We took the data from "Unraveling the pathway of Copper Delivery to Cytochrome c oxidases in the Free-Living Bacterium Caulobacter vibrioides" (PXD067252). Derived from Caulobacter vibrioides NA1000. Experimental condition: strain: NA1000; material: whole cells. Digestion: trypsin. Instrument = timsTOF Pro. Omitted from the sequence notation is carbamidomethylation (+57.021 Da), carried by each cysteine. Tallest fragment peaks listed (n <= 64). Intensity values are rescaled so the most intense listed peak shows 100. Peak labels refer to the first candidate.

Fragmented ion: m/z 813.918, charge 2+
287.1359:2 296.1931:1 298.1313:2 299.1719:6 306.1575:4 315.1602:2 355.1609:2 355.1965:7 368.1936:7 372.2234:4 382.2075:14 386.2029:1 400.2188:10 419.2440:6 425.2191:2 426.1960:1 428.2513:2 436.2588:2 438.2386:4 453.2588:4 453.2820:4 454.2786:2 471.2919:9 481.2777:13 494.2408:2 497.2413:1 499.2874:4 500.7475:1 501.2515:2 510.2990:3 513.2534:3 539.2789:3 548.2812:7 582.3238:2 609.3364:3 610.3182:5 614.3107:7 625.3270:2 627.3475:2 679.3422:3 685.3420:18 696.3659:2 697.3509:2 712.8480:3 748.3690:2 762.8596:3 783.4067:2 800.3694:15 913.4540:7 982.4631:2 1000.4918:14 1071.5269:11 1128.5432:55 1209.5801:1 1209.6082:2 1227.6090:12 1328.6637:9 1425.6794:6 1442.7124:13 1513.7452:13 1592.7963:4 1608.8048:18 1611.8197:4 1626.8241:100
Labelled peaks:
| m/z | ion |
|---|---|
| 306.16 | y2 |
| 419.24 | y3 |
| 548.28 | y4 |
| 685.34 | y5 |
| 800.37 | y6 |
| 913.45 | y7 |
| 1000.49 | y8 |
| 500.75 | y8 2+ |
| 1071.53 | y9 |
| 1128.54 | y10 |
| 1227.61 | y11 |
| 614.31 | y11 2+ |
| 1328.66 | y12 |
| 1442.71 | y13 |
| 1513.75 | y14 |
| 299.17 | b3 |
| 400.22 | b4 |
| 499.29 | b5 |
| 627.35 | b7 |
| 982.46 | y8-H2O |
| 1209.61 | y11-H2O |
| 1425.68 | y13-NH3 |
| 712.85 | y13-H2O 2+ |
| 748.37 | y14-H2O 2+ |
| 382.21 | b4-H2O |
| 481.28 | b5-H2O |
| 539.28 | b6-NH3 |
| 609.34 | b7-H2O |
| 610.32 | b7-NH3 |
| 696.37 | b8-H2O |
| 697.35 | b8-NH3 |
| 372.22 | a4 |
| 471.29 | a5 |
| 1626.82 | precursor |
| 287.14 | internal-ANT |
| 386.20 | internal-ANTV |
Possible identities:
1) IANTVGASIDHELMR - 99%
Mods: none
Formula: C68H115N21O23S
Theoretical neutral mass: 1625.8195 Da
Cleavages seen: 13 of 14
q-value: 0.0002
Species: Caulobacter vibrioides
Observed mass: 1625.821 Da
Peptide ends: one end was not made by the enzyme